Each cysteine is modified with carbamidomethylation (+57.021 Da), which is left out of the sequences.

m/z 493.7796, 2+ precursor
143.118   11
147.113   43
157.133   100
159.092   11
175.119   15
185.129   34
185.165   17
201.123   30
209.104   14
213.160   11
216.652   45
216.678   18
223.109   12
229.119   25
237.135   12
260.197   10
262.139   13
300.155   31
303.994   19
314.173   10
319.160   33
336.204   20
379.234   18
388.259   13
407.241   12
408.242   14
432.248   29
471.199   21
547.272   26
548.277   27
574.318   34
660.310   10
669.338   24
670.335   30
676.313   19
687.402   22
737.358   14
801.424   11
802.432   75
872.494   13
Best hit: ALDLADLQK
Probability: 99%
Modifications: none | From protein: Transmembrane protein 214 (TMEM214, A4FV45) | Taxon: Bos taurus | Measured neutral mass: 985.545 Da | Order not fixed by the main ion series: A1-L2, A5-D6, L7-Q8
Ions assigned:
143.118   11 (?)
147.113   43 (y1+)
157.133   100 (a2+)
159.092   11 (?)
175.119   15 (?)
185.129   34 (b2+)
185.165   17 (?)
201.123   30 (?)
209.104   14 (?)
213.160   11 (?)
216.652   45 (?)
216.678   18 (?)
223.109   12 (?)
229.119   25 (?)
237.135   12 (?)
260.197   10 (?)
262.139   13 (?)
300.155   31 (b3+)
303.994   19 (?)
314.173   10 (?)
319.160   33 (?)
336.204   20 (?)
379.234   18 (?)
388.259   13 (y3+)
407.241   12 (?)
408.242   14 (?)
432.248   29 (?)
471.199   21 (?)
547.272   26 (?)
548.277   27 (?)
574.318   34 (y5+)
660.310   10 (?)
669.338   24 (?)
670.335   30 (?)
676.313   19 (?)
687.402   22 (y6+)
737.358   14 (?)
801.424   11 (?)
802.432   75 (y7+)
872.494   13 (?)
Probably mixed in: VVHAFDMEDLGDK/3 at m/z 492.57, with y2+ 262.139, y3+ 319.160, b3+ 336.204, b4+ 407.241, y4+ 432.248, y5+ 547.272, b6+ 669.338, y6+ 676.313

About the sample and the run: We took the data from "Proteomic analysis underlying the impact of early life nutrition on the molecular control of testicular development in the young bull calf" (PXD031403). Species sampled: Bos taurus. Conditions of this sample: material: testes parenchyma. Protein cleavage by trypsin. The mass spectrometer used was Q Exactive, with HCD as the fragmentation method.